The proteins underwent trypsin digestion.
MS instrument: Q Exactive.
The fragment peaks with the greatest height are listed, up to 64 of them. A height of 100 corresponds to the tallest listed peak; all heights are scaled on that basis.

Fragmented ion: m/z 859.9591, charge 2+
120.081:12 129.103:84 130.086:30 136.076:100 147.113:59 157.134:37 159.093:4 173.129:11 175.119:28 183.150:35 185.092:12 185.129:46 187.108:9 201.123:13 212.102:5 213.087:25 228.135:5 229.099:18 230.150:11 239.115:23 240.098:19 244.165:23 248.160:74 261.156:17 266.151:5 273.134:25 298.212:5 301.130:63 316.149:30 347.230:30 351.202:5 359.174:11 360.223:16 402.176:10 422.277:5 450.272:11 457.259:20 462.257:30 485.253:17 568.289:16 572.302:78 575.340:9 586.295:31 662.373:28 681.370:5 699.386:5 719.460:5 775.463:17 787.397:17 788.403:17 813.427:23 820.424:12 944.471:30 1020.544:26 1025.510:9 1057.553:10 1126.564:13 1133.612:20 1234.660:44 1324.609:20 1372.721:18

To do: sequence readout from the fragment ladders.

The precursor has m/z 859.9591 and charge 2+, which gives a neutral mass of 1717.904 Da.

y ladder from the C-terminus, baseline water + proton = 19.018:
y1 147.113: +128.095 = K
y2 248.160: +101.047 = T
y3 347.230: +99.070 = V
y4 462.257: +115.027 = D
y5 575.340: +113.083 = L/I
y6 662.373: +87.033 = S
y7 775.463: +113.090 = L/I
y9 1020.544: +245.081 = possibly M + N
y10 1133.612: +113.068 = L/I
y11 1234.660: +101.048 = T
From the last y ion up to MH+: 484.25 = an open gap

b series, read from the N-terminus, beginning at a proton (1.007):
b2 185.129: +184.122 = possibly A + L/I
b4 485.253: +300.124 = possibly H + Y, or N + W
b5 586.295: +101.042 = T
b6 699.386: +113.091 = L/I
b7 813.427: +114.041 = N
b8 944.471: +131.044 = M
b9 1057.553: +113.082 = L/I

Combined: (184.122 Da)(300.124 Da)TLNMLSLDVTK. These steps give only the mass of each gap. L stands for leucine or isoleucine, which have the same mass.

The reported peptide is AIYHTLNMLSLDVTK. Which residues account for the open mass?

Gap 184.122 -> AI (184.121)
Gap 300.124 -> YH (300.122)
The peptide's calculated mass is 1717.907 Da.

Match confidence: secure
Assigned peaks: 129.103 [y1-H2O] | 130.086 [y1-NH3] | 136.076 [imm(Y)] | 147.113 [y1] | 157.134 [a2] | 173.129 [int. LS-CO] | 185.129 [b2] | 201.123 [int. LS] | 228.135 [int. LN] | 230.150 [y2-H2O] | 239.115 [int. HT] | 248.160 [y2] | 273.134 [int. YH-CO] | 301.130 [int. YH] | 316.149 [int. SLD] | 347.230 [y3] | 359.174 [int. LNM] | 402.176 [int. YHT] | 457.259 [a4] | 462.257 [y4] | 485.253 [b4] | 568.289 [b5-H2O] | 575.340 [y5] | 586.295 [b5] | 662.373 [y6] | 681.370 [b6-H2O] | 699.386 [b6] | 775.463 [y7] | 813.427 [b7] | 944.471 [b8] | 1020.544 [y9] | 1057.553 [b9] | 1126.564 [b10-H2O] | 1133.612 [y10] | 1234.660 [y11]
Probably co-isolated: VSPLPDYETFPDVGGK, 2+, precursor 860.93. Ions: 187.108 [b2] | 261.156 [y3] | 360.223 [y4] | 572.302 [y6] | 820.424 [y8] | 1324.609 [y12]